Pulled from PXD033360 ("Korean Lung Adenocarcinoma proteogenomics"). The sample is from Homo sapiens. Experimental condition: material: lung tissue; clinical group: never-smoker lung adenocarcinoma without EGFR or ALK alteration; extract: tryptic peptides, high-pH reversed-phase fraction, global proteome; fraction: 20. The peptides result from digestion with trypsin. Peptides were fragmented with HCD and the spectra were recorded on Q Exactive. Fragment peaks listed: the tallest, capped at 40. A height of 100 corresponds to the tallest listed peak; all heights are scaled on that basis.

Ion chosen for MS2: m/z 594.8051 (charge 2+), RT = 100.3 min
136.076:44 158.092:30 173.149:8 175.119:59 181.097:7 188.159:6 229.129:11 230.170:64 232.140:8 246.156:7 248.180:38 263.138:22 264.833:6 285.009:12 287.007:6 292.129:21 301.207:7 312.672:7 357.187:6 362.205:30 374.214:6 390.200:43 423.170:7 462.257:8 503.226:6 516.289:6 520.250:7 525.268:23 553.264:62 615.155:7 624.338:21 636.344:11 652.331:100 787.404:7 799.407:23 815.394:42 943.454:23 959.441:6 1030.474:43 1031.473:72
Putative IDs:
#1 [TMT6plex]-C[Carbamidomethyl]YVYQAR [99%]
Modifications: a TMT 6/10/11-plex tag on the N-terminus and carbamidomethylation on C1 | Molecular formula: C50[13C]4H82N13[15N]O14S | Mass error: -0.3 ppm | Explained intensity: 72% | Organism: Homo sapiens | Precursor neutral mass: 1187.596 Da | Order not shown by the fragments: none
Fragment annotation:
136.076 44 Imm-Y
158.092 30 y1-NH3
173.149 8 unknown
175.119 59 y1
181.097 7 unknown
188.159 6 unknown
229.129 11 y2-NH3
230.170 64 intact tag
232.140 8 unknown
246.156 7 y2
248.180 38 unknown
263.138 22 int(YV)
264.833 6 unknown
285.009 12 unknown
287.007 6 unknown
292.129 21 int(YQ)
301.207 7 unknown
312.672 7 unknown
357.187 6 y3-NH3
362.205 30 a1
374.214 6 y3
390.200 43 b1
423.170 7 unknown
462.257 8 unknown
503.226 6 unknown
516.289 6 unknown
520.250 7 y4-NH3
525.268 23 a2
553.264 62 b2
615.155 7 unknown
624.338 21 a3
636.344 11 y5
652.331 100 b3
787.404 7 a4
799.407 23 y6
815.394 42 b4
943.454 23 b5
959.441 6 unknown
1030.474 43 unknown
1031.473 72 unknown